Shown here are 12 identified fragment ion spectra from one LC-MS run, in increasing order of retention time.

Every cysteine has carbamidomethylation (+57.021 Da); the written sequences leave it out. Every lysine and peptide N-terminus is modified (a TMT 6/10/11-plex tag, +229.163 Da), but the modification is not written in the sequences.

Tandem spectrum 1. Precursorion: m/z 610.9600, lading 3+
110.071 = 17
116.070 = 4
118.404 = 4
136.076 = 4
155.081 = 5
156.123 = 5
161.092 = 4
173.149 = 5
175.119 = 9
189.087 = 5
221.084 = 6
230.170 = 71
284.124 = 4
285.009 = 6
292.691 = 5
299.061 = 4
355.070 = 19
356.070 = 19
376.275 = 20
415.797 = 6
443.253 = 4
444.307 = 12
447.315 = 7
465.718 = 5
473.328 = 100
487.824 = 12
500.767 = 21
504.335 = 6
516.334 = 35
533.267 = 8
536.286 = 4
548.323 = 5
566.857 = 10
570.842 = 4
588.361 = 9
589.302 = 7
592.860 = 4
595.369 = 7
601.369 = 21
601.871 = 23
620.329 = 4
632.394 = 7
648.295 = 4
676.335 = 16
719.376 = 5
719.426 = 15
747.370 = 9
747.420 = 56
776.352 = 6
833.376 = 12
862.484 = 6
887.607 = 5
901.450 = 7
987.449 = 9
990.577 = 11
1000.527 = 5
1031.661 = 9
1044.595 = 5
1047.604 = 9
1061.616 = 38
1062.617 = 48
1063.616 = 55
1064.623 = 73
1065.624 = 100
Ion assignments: 175.119: y1 +R | 533.267: y5 | 648.295: y6 +D | 776.352: y8 +GA | 833.376: y9 +G | 465.718: y10++ +P | 987.449: y11 +G | 589.302: b3 +TEE | 676.335: b4 +S | 747.370: b5 +A | 901.450: b7 +PG | 719.376: a5 | 230.170: cleaved tag
ID: TEESAPGPGGADAASER
Confidence in the match: strong
Elemental formula: C71[13C]4H120N21[15N]O31 | Mass error: -0.7 ppm | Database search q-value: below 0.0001

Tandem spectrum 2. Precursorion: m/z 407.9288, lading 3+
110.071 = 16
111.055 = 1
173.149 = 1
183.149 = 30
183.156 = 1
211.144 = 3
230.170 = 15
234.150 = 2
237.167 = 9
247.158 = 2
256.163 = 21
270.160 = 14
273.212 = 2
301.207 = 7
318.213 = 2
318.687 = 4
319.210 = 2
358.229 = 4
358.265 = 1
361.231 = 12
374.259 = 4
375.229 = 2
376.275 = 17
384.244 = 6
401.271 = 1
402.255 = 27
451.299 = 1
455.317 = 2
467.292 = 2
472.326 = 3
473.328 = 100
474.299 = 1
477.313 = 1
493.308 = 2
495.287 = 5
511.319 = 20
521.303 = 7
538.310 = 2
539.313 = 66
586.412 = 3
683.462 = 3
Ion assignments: 376.275: y1 +K | 473.328: y2 +P | 237.167: y2++ | 586.412: y3 +L | 683.462: y4 +P | 301.207: b1 +A | 402.255: b2 +T | 539.313: b3 +H | 270.160: b3++ | 318.687: b4++ +P | 375.229: b5++ +L | 358.265: y1-H2O | 455.317: y2-H2O | 384.244: b2-H2O | 521.303: b3-H2O | 273.212: a1 | 374.259: a2 | 511.319: a3 | 183.149: int(PL-CO) | 211.144: int(PL) | 110.071: immonium H | 230.170: cleaved tag
ID: ATHPLPK
Confidence in the match: very strong
Elemental formula: C51[13C]8H98N12[15N]2O13 | Mass error: -0.1 ppm | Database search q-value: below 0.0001

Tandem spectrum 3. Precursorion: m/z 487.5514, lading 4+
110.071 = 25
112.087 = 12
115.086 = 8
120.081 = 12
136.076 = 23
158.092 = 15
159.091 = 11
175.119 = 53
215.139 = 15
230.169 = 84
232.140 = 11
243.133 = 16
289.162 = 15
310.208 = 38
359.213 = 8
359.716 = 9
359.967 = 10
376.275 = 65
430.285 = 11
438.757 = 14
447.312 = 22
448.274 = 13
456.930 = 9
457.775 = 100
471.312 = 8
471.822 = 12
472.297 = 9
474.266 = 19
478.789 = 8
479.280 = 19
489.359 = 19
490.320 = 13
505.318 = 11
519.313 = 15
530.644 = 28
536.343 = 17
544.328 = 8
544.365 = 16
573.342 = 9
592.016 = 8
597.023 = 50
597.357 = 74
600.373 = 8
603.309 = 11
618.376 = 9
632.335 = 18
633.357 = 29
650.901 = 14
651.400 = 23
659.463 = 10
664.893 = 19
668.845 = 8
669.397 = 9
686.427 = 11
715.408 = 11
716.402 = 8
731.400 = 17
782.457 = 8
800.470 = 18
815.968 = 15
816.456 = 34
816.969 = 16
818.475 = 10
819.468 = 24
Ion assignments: 376.275: y1 +K | 310.208: y3++ +SR | 438.757: y5++ +QE | 359.213: b1 +E | 472.297: b2 +I | 471.822: b4++ +LK | 536.343: b5++ +E | 600.373: b6++ +Q | 664.893: b7++ +E | 112.087: immonium R-NH3 | 230.169: cleaved tag
ID: EILKEQESRK
Confidence in the match: very strong
Elemental formula: C77[13C]12H154N19[15N]3O25 | Mass error: -0.2 ppm | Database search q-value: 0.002

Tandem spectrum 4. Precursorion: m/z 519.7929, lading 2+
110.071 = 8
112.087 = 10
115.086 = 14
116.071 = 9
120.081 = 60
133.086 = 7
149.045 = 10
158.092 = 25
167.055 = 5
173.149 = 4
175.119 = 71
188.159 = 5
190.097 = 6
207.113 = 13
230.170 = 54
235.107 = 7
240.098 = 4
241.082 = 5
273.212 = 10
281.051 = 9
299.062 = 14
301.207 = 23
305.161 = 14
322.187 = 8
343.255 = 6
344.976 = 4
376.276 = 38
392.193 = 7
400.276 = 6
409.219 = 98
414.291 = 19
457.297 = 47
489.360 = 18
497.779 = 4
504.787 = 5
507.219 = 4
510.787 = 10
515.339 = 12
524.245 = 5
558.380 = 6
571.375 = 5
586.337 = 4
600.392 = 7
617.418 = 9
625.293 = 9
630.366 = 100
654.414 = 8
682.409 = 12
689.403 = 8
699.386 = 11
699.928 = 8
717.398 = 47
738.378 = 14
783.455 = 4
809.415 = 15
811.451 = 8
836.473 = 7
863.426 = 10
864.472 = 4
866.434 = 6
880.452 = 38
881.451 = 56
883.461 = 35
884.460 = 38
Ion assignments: 175.119: y1 +R | 322.187: y2 +F | 409.219: y3 +S | 524.245: y4 +D | 625.293: y5 +T | 738.378: y6 +L | 301.207: b1 +A | 414.291: b2 +L | 515.339: b3 +T | 630.366: b4 +D | 717.398: b5 +S | 864.472: b6 +F | 158.092: y1-NH3 | 305.161: y2-NH3 | 392.193: y3-NH3 | 507.219: y4-NH3 | 699.386: b5-H2O | 273.212: a1 | 689.403: a5 | 836.473: a6 | 510.787: parent-H2O++ | 207.113: int(SF-CO) | 235.107: int(SF) | 112.087: immonium R-NH3 | 120.081: immonium F | 230.170: cleaved tag
ID: ALTDSFR
Confidence in the match: very strong
Elemental formula: C43[13C]4H76N11[15N]O14 | Mass error: +0.4 ppm | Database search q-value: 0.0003
Probable second peptide in the scan: LGGPQEEQIK (3+), giving 376.276: y1 | 400.276: b2 | 457.297: b3 | 489.360: y2 | 617.418: y3 | 682.409: b5 | 811.451: b6

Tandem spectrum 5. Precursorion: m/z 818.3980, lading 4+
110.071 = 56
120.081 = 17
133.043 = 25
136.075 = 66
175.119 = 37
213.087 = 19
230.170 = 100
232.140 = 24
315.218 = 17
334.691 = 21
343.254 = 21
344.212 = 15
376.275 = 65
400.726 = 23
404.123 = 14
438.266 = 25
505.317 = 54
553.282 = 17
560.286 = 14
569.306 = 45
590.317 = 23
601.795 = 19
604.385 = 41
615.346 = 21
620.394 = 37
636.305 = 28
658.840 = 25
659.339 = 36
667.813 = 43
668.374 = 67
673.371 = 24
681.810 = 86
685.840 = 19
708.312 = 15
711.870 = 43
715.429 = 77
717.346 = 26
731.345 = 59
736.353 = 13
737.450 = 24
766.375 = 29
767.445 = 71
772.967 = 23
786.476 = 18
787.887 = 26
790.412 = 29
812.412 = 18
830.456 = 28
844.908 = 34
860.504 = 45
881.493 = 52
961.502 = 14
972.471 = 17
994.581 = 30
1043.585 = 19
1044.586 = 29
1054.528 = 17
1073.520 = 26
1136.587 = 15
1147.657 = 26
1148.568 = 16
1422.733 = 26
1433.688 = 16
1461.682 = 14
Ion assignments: 376.275: y1 +K | 715.429: y4 +PNQ | 830.456: y5 +D | 961.502: y6 +M | 1422.733: y10 | 711.870: y10++ | 438.266: b2 +HA | 569.306: b3 +M | 668.374: b4 +V | 334.691: b4++ | 767.445: b5 +V | 636.305: b9++ | 404.123: int(CQD) | 708.312: int(PLNHMD) | 110.071: immonium H | 133.043: immonium C(cam) | 136.075: immonium Y | 230.170: cleaved tag
ID: HAMVVCQDTDDAYIPLNHMDPNQK
Confidence in the match: strong
Elemental formula: C134[13C]8H222N36[15N]2O44S3 | Mass error: -1.4 ppm | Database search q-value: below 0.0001
Probable second peptide in the scan: LRGEDGESECVINYVEK (3+), giving 505.317: y2 | 604.385: y3 | 881.493: y5 | 994.581: y6 | 1461.682: b11

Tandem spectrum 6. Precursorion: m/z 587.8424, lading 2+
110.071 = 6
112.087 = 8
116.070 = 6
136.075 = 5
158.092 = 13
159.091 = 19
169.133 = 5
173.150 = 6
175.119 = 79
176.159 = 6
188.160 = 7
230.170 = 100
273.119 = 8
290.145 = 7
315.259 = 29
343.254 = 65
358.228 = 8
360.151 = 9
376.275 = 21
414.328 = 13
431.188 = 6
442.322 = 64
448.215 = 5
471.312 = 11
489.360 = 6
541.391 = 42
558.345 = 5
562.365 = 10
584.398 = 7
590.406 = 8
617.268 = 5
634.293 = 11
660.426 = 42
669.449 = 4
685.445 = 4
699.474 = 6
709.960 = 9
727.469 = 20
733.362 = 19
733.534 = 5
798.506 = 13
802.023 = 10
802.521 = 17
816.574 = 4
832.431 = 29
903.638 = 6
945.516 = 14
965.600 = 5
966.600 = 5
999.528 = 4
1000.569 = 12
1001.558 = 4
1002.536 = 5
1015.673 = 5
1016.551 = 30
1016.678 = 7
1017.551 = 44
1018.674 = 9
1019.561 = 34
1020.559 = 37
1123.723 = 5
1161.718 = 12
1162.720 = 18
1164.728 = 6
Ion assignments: 175.119: y1 +R | 290.145: y2 +D | 448.215: y4 +AS | 634.293: y5 +W | 733.362: y6 +V | 832.431: y7 +V | 343.254: b1 +L | 442.322: b2 +V | 541.391: b3 +V | 727.469: b4 +W | 798.506: b5 +A | 1000.569: b7 +SD | 158.092: y1-NH3 | 273.119: y2-NH3 | 360.151: y3-NH3 | 431.188: y4-NH3 | 617.268: y5-NH3 | 315.259: a1 | 414.328: a2 | 699.474: a4 | 112.087: immonium R-NH3 | 159.091: immonium W | 230.170: cleaved tag
ID: LVVWASDR
Confidence in the match: very strong
Elemental formula: C51[13C]4H88N13[15N]O14 | Mass error: -0.6 ppm | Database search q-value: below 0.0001

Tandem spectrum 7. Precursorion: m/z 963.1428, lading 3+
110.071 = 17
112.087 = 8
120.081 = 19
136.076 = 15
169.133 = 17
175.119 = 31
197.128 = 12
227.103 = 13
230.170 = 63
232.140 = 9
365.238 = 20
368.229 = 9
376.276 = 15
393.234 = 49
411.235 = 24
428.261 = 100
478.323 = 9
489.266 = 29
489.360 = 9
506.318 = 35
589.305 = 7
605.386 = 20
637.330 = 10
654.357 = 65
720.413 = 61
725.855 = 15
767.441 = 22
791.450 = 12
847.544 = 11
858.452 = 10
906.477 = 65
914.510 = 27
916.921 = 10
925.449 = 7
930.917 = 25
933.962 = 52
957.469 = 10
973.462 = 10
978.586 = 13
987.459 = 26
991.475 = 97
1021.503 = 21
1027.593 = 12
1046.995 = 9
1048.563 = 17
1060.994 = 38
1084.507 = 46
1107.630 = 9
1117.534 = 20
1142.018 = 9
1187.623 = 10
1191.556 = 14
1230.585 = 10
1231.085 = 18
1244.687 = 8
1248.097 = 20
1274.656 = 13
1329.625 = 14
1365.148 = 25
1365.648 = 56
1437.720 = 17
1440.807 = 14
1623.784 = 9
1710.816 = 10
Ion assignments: 175.119: y1 +R | 232.140: y2 +G | 428.261: y4 +PV | 654.357: y6 +PE | 767.441: y7 +L | 914.510: y8 +F | 1027.593: y9 +I | 1187.623: y10 +C | 1274.656: y11 +S | 1437.720: y12 +Y | 1623.784: y14 +GE | 1710.816: y15 +S | 933.962: y16++ +R | 991.475: y17++ +D | 1084.507: y19++ +AD | 1142.018: y20++ +D | 1191.556: y21++ +V | 1248.097: y22++ +I | 393.234: b1 +Y | 506.318: b2 +I | 605.386: b3 +V | 720.413: b4 +D | 791.450: b5 +A | 906.477: b6 +D | 1021.503: b7 +D | 589.305: b8++ +R | 725.855: b11++ +SGE | 930.917: b14++ +YSC | 987.459: b15++ +I | 1060.994: b16++ +F | 1117.534: b17++ +L | 1230.585: b19++ +PE | 411.235: y4-NH3 | 637.330: y6-NH3 | 925.449: y16-NH3++ | 365.238: a1 | 478.323: a2 | 957.469: parent-NH3+++ | 169.133: int(PV-CO) | 197.128: int(PV) | 227.103: int(PE) | 112.087: immonium R-NH3 | 120.081: immonium F | 136.076: immonium Y | 230.170: cleaved tag | 1231.085: b19++ iso1
ID: YIVDADDRSGEYSCIFLPEPVGR
Confidence in the match: very strong
Elemental formula: C125[13C]4H196N31[15N]O41S | Mass error: +0.2 ppm | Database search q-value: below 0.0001

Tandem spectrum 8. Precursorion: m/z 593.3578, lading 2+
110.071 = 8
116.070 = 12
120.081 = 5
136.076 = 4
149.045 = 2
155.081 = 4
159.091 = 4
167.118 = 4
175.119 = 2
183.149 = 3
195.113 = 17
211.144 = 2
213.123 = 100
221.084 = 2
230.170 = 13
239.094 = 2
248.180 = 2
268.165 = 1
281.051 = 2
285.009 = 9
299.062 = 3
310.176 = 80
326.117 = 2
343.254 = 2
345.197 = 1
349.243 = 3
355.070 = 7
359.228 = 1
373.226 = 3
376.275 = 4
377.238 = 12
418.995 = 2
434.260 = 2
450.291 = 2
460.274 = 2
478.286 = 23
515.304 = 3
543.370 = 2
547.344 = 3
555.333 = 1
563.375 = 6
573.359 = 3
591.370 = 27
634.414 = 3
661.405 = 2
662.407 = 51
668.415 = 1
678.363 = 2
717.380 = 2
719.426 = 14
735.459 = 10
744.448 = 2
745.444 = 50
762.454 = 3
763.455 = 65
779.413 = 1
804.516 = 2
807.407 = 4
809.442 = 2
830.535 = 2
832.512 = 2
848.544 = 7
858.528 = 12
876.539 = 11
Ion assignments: 116.070: y1 +P | 213.123: y2 +P | 310.176: y3 +P | 377.238: b1 +F | 478.286: b2 +T | 591.370: b3 +I | 662.407: b4 +A | 763.455: b5 +T | 876.539: b6 +L | 195.113: y2-H2O | 460.274: b2-H2O | 573.359: b3-H2O | 745.444: b5-H2O | 858.528: b6-H2O | 349.243: a1 | 450.291: a2 | 563.375: a3 | 634.414: a4 | 735.459: a5 | 848.544: a6 | 183.149: int(LP-CO) | 211.144: int(LP) | 120.081: immonium F | 230.170: cleaved tag
ID: FTIATLPPP
Confidence in the match: very strong
Elemental formula: C55[13C]4H93N10[15N]O14 | Mass error: +0.2 ppm | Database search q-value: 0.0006

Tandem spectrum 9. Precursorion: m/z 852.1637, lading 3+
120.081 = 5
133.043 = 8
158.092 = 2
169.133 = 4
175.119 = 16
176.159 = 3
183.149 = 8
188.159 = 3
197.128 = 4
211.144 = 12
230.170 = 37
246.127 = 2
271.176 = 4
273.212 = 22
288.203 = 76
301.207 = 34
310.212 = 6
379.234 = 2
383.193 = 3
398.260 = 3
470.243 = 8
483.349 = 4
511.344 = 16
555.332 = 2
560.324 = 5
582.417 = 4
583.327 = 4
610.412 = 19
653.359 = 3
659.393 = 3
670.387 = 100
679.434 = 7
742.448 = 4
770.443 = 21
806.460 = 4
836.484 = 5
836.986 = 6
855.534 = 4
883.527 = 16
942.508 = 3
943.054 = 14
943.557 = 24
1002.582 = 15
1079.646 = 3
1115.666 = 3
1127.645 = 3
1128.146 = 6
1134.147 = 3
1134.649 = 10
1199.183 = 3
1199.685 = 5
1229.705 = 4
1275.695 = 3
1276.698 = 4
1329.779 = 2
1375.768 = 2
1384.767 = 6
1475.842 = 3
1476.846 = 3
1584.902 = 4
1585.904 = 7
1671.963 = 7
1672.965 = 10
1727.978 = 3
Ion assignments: 175.119: y1 +R | 288.203: y2 +L | 670.387: y6 | 1229.705: y9 +SKD | 1475.842: y11 +FV | 1671.963: y13 +PV | 836.484: y13++ | 1127.645: y18++ | 301.207: b1 +A | 398.260: b2 +P | 511.344: b3 +L | 610.412: b4 +V | 770.443: b5 +C | 883.527: b6 +L | 1079.646: b8 +PV | 943.054: b13++ | 1134.147: b17++ | 158.092: y1-NH3 | 271.176: y2-NH3 | 653.359: y6-NH3 | 273.212: a1 | 483.349: a3 | 582.417: a4 | 742.448: a5 | 855.534: a6 | 169.133: int(PV-CO) | 183.149: int(PL-CO) | 197.128: int(PV) | 211.144: int(PL) | 310.212: int(PLV) | 383.193: int(DPGL) | 470.243: int(PLVC) | 560.324: int(SKD) | 583.327: int(PLVCL) | 659.393: int(VSKD) | 120.081: immonium F | 133.043: immonium C(cam) | 230.170: cleaved tag | 836.986: y13++ iso1 | 943.557: b13++ iso1 | 1128.146: y18++ iso1 | 1476.846: y11 iso1 | 1672.965: y13 iso1
ID: APLVCLPVFVSKDPGLDLR
Confidence in the match: very strong
Elemental formula: C112[13C]8H198N26[15N]2O30S | Mass error: -2.6 ppm | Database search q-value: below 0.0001

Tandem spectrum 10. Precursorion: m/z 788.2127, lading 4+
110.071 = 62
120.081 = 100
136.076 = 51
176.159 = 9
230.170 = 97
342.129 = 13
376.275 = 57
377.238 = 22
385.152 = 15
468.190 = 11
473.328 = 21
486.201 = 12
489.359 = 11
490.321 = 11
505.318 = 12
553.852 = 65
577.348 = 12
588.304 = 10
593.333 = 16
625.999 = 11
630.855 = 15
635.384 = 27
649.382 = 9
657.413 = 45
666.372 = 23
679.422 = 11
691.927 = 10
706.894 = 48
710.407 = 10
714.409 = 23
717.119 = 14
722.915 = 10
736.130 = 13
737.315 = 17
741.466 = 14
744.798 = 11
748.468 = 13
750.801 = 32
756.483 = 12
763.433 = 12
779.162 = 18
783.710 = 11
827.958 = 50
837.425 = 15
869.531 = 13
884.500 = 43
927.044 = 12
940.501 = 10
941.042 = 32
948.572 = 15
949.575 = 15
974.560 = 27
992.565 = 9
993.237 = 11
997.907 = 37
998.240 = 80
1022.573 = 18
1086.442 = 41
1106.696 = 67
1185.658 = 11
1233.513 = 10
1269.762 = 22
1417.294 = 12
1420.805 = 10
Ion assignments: 376.275: y1 +K | 505.318: y2 +E | 1106.696: y5 +PFK | 553.852: y5++ | 1269.762: y6 +Y | 635.384: y6++ | 691.927: y7++ +L | 748.468: y8++ +L | 869.531: y10++ +LE | 927.044: y11++ +D | 377.238: b1 +F | 490.321: b2 +L | 710.407: b4 +GY | 940.501: b6 +TE | 649.382: b7++ +K | 706.894: b8++ +D | 763.433: b9++ +L | 827.958: b10++ +E | 884.500: b11++ +L | 941.042: b12++ +L | 1022.573: b13++ +Y | 783.710: parent-H2O++++ | 120.081: immonium F | 136.076: immonium Y | 230.170: cleaved tag
ID: FLGYTEKDLELLYPFKEK
Confidence in the match: very strong
Elemental formula: C140[13C]16H241N25[15N]4O38 | Mass error: -0.6 ppm | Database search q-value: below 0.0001

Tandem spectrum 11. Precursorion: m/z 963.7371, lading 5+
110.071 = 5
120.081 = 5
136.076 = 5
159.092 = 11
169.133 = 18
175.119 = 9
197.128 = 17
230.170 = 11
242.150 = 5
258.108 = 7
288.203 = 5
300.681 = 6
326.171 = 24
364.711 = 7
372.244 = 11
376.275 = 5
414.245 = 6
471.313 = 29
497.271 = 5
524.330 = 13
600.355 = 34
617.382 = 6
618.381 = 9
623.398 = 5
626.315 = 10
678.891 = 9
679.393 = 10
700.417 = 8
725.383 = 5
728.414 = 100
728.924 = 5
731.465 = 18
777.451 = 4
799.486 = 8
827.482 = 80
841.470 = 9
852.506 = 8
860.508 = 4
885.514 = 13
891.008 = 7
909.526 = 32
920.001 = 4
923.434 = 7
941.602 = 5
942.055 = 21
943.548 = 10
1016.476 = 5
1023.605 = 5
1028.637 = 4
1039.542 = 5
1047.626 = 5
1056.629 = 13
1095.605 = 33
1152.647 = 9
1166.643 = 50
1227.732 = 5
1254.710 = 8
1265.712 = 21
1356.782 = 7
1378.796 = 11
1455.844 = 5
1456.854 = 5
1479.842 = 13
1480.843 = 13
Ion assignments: 175.119: y1 +R | 288.203: y2 +I | 524.330: y4 +HV | 623.398: y5 +V | 852.506: y7 +TQ | 909.526: y8 +G | 1095.605: y9 +W | 1166.643: y10 +A | 1265.712: y11 +V | 1378.796: y12 +L | 1479.842: y13 +T | 372.244: b2 +AA | 471.313: b3 +V | 600.355: b4 +E | 728.414: b5 +Q | 827.482: b6 +V | 1023.605: b8 +PV | 1152.647: b9 +E | 885.514: b12++ +PYK | 942.055: b13++ +I | 1254.710: b19++ | 1039.542: y19-NH3++ | 700.417: a5 | 799.486: a6 | 169.133: int(VP-CO) | 197.128: int(VP) | 242.150: int(IQ) | 258.108: int(EQ) | 326.171: int(PVE) | 497.271: int(PLSQA) | 618.381: int(PYK) | 626.315: int(PLSQAE) | 731.465: int(PYKI) | 941.602: int(PYKIPL) | 943.548: int(PVEPYK) | 110.071: immonium H | 136.076: immonium Y | 159.092: immonium W | 230.170: cleaved tag | 1480.843: y13 iso1
ID: AAVEQVPVEPYKIPLSQAEVIQEGSDVTLVAWGTQVHVIR
Confidence in the match: very strong
Elemental formula: C213[13C]8H355N53[15N]2O64 | Mass error: +1.4 ppm | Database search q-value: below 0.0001

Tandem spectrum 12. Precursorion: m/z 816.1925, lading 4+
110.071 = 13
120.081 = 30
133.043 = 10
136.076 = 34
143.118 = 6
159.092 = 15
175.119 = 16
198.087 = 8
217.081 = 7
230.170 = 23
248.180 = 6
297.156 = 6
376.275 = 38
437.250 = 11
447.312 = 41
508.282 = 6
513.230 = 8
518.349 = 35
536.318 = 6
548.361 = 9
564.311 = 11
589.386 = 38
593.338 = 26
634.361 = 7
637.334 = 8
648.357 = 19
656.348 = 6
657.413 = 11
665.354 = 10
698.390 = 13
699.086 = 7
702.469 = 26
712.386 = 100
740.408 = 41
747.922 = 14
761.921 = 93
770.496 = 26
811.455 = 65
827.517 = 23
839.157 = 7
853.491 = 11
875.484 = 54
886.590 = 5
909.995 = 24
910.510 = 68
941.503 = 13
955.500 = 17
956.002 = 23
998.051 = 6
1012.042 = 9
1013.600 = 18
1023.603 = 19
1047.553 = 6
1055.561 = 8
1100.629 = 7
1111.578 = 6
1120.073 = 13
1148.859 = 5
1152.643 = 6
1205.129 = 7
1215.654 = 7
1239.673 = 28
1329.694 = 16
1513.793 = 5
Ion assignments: 175.119: y1 +R | 437.250: y3 +YV | 536.318: y4 +V | 593.338: y5 +G | 740.408: y6 +F | 853.491: y7 +I | 910.510: y8 +G | 1023.603: y9 +L | 1152.643: y10 +E | 1239.673: y11 +S | 1111.578: y20++ | 564.311: b8++ | 648.357: b10++ +PA | 712.386: b11++ +Q | 761.921: b12++ +V | 811.455: b13++ +V | 875.484: b14++ +Q | 955.500: b15++ +C | 1012.042: b16++ +I | 1055.561: b17++ +S | 1120.073: b18++ +E | 1205.129: b20++ +LG | 217.081: int(SE) | 297.156: int(PAQ) | 120.081: immonium F | 133.043: immonium C(cam) | 136.076: immonium Y | 230.170: cleaved tag | 956.002: b15++ iso1
ID: NCLLRPGSPAQVVQCISELGIFGVYVR
Confidence in the match: very strong
Elemental formula: C142[13C]4H238N39[15N]O40S2 | Mass error: +1.3 ppm | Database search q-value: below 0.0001

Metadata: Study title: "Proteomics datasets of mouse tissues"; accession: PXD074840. The specimen is from Mus musculus. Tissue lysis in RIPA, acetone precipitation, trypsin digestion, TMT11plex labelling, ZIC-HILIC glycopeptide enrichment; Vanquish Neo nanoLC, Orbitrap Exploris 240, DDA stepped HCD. The sample: strain: C57BL/6N; sex: male and female mixed in TMT set. Digestion enzyme: trypsin. Instrument and fragmentation method: Orbitrap Exploris 240, HCD.